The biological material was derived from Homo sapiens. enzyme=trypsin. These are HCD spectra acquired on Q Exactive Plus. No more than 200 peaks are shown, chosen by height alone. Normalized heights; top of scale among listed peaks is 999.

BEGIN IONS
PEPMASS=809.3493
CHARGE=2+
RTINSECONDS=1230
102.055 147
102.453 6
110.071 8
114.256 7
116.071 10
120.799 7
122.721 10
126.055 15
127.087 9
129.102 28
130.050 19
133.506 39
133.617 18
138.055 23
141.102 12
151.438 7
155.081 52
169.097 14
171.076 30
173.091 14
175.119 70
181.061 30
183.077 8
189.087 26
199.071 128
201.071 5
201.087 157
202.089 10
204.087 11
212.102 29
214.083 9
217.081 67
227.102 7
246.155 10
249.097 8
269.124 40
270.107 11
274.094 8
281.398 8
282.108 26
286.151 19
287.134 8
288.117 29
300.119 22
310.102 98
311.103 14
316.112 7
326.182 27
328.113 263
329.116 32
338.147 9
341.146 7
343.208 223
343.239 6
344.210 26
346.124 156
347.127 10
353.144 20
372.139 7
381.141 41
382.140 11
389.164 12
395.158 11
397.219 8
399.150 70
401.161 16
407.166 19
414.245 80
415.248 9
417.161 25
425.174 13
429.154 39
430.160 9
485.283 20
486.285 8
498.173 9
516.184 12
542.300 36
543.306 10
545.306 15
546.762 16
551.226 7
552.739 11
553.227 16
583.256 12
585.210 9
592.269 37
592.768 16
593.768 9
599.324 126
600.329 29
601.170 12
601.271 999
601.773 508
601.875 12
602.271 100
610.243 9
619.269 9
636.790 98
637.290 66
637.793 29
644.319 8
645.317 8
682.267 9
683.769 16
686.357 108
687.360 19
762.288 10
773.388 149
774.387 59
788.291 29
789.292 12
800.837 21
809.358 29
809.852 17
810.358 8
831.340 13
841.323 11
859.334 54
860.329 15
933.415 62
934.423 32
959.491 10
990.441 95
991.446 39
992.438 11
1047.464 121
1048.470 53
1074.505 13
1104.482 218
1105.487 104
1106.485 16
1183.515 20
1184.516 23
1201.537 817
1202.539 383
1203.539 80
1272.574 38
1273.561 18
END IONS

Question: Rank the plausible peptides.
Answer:
#1 ESEAPGGGC(cam)SSGGAAPAR (prob. 99%)

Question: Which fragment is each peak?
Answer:
102.055  a1
127.087  internal PG-CO
141.102  internal AP-CO
155.081  internal PG
169.097  internal AP
173.091  internal EA-CO
175.119  y1
183.077  internal EA-H2O
189.087  a2
199.071  b2-H2O
201.087  internal EA
202.089  internal EA iso1
212.102  internal PGG
217.081  b2
246.155  y2
269.124  internal PGGG
270.107  internal SEA-H2O
288.117  internal SEA
326.182  y3-NH3
328.113  b3-H2O
329.116  b3-H2O iso1
343.208  y3
344.210  y3 iso1
346.124  b3
347.127  b3 iso1
389.164  a4
397.219  y4-NH3
399.150  b4-H2O
414.245  y4
415.248  y4 iso1
417.161  b4
429.154  internal PGGGC(cam)
430.160  internal PGGGC(cam) iso1
485.283  y5
486.285  y5 iso1
516.184  internal PGGGC(cam)S
542.300  y6
543.306  y6 iso1
552.739  y13(2+)
553.227  b6-H2O
592.269  y14-H2O(2+)
592.768  y14-H2O(2+) iso1
599.324  y7
600.329  y7 iso1
601.271  y14(2+)
601.773  y14(2+) iso1
602.271  y14(2+) iso2
610.243  b7-H2O
636.790  y15(2+)
637.290  y15(2+) iso1
637.793  y15(2+) iso2
686.357  y8
687.360  y8 iso1
773.388  y9
774.387  y9 iso1
800.837  p-NH3(2+)
933.415  y10
934.423  y10 iso1
990.441  y11
991.446  y11 iso1
1047.464  y12
1048.470  y12 iso1
1104.482  y13
1105.487  y13 iso1
1106.485  y13 iso2
1183.515  y14-H2O
1184.516  y14-NH3
1201.537  y14
1202.539  y14 iso1
1203.539  y14 iso2
1272.574  y15

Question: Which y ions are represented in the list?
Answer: y1, y2, y3, y4, y5, y6, y7, y8, y9, y10, y11, y12, y13, y14 and y15.

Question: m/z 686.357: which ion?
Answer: At m/z 686.357 the ion is y8, which denotes the last 8 residues (SGGAAPAR), charge 1+.

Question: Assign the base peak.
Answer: m/z 601.271: y14(2+), the last 14 residues (PGGGCSSGGAAPAR), charge 2+.